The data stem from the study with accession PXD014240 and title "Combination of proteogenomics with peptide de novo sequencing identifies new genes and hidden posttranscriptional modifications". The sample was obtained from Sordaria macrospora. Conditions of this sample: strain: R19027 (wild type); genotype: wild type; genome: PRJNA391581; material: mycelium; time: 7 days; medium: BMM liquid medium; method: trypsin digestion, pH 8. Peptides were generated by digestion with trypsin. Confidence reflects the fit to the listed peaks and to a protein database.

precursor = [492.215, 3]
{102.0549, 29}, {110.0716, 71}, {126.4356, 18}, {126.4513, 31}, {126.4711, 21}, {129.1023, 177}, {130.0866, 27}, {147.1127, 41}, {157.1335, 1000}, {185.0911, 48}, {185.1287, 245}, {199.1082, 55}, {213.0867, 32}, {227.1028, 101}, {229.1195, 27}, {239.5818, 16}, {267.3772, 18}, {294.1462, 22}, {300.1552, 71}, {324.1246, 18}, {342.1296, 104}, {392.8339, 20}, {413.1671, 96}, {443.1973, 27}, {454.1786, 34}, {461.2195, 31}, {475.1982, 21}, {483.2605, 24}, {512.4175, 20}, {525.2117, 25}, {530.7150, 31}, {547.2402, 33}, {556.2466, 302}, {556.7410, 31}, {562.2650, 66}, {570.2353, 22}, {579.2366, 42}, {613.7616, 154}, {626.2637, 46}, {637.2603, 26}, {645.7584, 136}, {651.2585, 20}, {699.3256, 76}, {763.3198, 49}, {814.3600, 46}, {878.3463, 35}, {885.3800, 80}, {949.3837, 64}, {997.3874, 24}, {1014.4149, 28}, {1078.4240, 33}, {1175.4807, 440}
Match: AIDPEADHTAC[Carbamidomethyl]M[Oxidation]K
Match probability: 99%
PTMs: carbamidomethylation on C11 and oxidation on M12; Elemental formula: C59H95N17O23S2; Calculated monoisotopic mass: 1473.6228 Da; Matched intensity: 81%; Cleavages seen: 11 of 12; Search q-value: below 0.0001; Organism: Sordaria macrospora; Order taken from the database: A1-I2
Peak labels:
157.1335 a2
1175.4807 y10
185.1287 b2
129.1023 y1-H2O
613.7616 y11-CH4SO++
645.7584 y11++
342.1296 DPE internal
227.1028 PE internal
413.1671 DPEA internal
699.3256 y6-CH4SO
110.0716 immonium H
300.1552 b3
562.2650 y5-CH4SO
949.3837 y8
199.1082 PE-CO internal
763.3198 y6
185.0911 DP-CO internal
626.2637 y5
579.2366 y10-H2O++
147.1127 y1
878.3463 y7
454.1786 y3
1078.4240 y9
213.0867 DP internal
461.2195 y4-CH4SO
530.7150 y9-H2O++
102.0549 immonium E
130.0866 y1-NH3
443.1973 y8-CH4SO++
229.1195 ID internal
525.2117 y4
294.1462 y2
475.1982 y8++